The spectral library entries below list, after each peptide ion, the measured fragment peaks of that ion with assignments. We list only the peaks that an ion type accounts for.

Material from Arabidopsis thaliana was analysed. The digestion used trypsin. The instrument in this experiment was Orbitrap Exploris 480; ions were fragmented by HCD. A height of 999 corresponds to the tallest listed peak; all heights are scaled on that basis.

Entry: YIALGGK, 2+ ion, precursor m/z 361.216
129.103	158	y1-H2O
130.087	52	y1-NH3
136.076	999	immonium Y
147.113	105	y1
157.134	130	internal IA-CO
185.129	59	internal IA
186.124	47	y2-H2O
204.135	101	y2
243.146	49	y3-H2O
249.161	569	a2
261.156	389	y3
277.155	63	b2
374.241	137	y4
445.278	593	y5
558.363	141	y6
Conf.: very high